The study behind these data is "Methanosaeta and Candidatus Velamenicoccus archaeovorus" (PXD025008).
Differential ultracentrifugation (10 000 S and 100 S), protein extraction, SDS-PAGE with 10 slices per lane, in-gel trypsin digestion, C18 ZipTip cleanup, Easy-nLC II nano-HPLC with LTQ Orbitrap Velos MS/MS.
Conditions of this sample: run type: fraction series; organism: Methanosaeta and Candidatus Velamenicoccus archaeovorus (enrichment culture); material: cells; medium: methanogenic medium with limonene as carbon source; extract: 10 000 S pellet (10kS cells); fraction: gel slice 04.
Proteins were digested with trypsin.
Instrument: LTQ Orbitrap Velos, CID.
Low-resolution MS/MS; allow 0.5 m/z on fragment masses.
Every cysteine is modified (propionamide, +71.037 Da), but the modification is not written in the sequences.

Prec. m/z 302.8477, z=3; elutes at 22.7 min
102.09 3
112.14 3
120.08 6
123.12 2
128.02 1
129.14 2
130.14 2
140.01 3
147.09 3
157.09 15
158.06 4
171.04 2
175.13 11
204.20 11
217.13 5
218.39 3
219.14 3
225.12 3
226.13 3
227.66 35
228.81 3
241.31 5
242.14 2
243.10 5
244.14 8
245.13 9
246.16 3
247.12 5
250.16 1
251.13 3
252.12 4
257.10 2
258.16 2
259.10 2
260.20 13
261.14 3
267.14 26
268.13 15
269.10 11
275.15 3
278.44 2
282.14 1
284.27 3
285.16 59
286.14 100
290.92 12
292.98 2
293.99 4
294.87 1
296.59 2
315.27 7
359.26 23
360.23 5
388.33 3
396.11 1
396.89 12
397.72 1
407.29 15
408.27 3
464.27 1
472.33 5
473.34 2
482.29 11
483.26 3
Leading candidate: EKEIFIK
Confidence in the match: highly likely
Modifications: none
Molecular formula: C43H71N9O12
Monoisotopic mass: 905.5222 Da
Precursor error: -1.0 ppm
Cleavages seen: 3 of 6
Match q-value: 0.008
Precursor neutral mass: 905.521 Da
Peak labels:
102.09 3 a1+
112.14 3 ?
120.08 6 imm(F)
123.12 2 ?
128.02 1 ?
129.14 2 ?
130.14 2 ?
140.01 3 ?
147.09 3 y1+
157.09 15 ?
158.06 4 ?
171.04 2 ?
175.13 11 ?
204.20 11 y3++
217.13 5 ?
218.39 3 ?
219.14 3 ?
225.12 3 ?
226.13 3 ?
227.66 35 ?
228.81 3 ?
241.31 5 ?
242.14 2 ?
243.10 5 ?
244.14 8 ?
245.13 9 ?
246.16 3 ?
247.12 5 ?
250.16 1 ?
251.13 3 ?
252.12 4 ?
257.10 2 ?
258.16 2 ?
259.10 2 ?
260.20 13 y2+
261.14 3 ?
267.14 26 ?
268.13 15 ?
269.10 11 ?
275.15 3 ?
278.44 2 ?
282.14 1 ?
284.27 3 ?
285.16 59 ?
286.14 100 ?
290.92 12 ?
292.98 2 ?
293.99 4 ?
294.87 1 ?
296.59 2 ?
315.27 7 ?
359.26 23 a3+
360.23 5 ?
388.33 3 ?
396.11 1 ?
396.89 12 ?
397.72 1 ?
407.29 15 y3+
408.27 3 y3+ iso1
464.27 1 ?
472.33 5 ?
473.34 2 ?
482.29 11 b4-H2O+
483.26 3 b4-H2O+ iso1